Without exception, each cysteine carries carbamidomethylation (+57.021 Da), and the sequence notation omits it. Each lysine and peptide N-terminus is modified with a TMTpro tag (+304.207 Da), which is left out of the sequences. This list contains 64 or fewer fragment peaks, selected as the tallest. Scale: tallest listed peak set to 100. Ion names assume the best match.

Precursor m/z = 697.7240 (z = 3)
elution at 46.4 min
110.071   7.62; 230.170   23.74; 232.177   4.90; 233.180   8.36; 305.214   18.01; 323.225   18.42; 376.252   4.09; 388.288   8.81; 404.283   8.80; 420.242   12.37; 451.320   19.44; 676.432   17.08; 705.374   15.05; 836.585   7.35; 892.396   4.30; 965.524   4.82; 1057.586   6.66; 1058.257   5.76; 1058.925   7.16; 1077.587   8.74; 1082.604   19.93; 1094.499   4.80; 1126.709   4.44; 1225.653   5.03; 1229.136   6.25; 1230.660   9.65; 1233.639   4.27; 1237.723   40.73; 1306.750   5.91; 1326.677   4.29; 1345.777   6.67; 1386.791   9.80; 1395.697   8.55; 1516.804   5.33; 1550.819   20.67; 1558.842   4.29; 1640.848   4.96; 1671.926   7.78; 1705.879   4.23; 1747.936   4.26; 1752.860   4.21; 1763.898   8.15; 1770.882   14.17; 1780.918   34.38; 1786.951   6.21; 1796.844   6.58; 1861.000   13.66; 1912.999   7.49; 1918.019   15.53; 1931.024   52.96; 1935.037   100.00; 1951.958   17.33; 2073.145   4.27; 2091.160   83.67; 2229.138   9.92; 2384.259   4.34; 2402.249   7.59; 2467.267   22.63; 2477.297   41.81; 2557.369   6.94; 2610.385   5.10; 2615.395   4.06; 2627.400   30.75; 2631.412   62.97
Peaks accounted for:
y1	451.32
y4	1126.71
y6	1386.79
y8	1558.84
y9	1671.93
b1	420.24
b4	705.37
b7	1094.50
b9	1640.85
precursor	2091.16
tag ion	305.21
Leading candidate: DLGN(deam)MEENKK [0.75]; anything else [0.25]

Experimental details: Material from Rattus norvegicus was analysed. Experimental condition: material: hippocampus; time: young adult (8 weeks old at start); tmt mix: ethanol gavage and water gavage rats; fraction: 21. The proteins were cleaved with trypsin. Note that the instrument was Q Exactive HF.